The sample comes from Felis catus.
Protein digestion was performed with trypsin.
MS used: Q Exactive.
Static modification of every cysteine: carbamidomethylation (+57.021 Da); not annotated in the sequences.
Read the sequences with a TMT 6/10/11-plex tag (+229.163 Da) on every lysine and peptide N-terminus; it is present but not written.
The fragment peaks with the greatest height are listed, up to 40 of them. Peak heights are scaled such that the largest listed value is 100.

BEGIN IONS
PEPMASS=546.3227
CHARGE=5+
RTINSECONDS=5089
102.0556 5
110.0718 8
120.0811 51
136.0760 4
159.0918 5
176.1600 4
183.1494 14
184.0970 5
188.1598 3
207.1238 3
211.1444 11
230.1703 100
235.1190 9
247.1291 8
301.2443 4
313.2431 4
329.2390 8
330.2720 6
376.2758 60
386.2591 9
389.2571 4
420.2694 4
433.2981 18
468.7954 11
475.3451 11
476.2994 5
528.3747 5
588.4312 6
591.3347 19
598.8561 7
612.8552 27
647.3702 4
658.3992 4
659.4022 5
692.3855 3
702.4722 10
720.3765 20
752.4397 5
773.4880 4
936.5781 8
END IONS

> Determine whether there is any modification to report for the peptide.
Nope.

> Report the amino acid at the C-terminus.
Lysine, i.e. K.

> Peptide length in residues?
17 residues.

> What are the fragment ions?
y1	376.2758
y2	475.3451
y3	588.4312
y4	702.4722
y5++	420.2694
y6	936.5781
y6++	468.7954
y9++	647.3702
y11++	752.4397
b1	329.2390
b3	591.3347
b4	720.3765
b6++	612.8552
a1	301.2443
a4	692.3855
int. PL-CO	183.1494
int. PH-CO	207.1238
int. PL	211.1444
int. PH	235.1190
Imm-E	102.0556
Imm-H	110.0718
Imm-F	120.0811
intact tag	230.1703

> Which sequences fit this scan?
VFDEFKPLVEEPHNLVK
Estimated confidence: secure

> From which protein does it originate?
Albumin (ALB, P49064), residues 397 to 413.

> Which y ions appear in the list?
y1, y2, y3, y4, y5, y6, y9 and y11.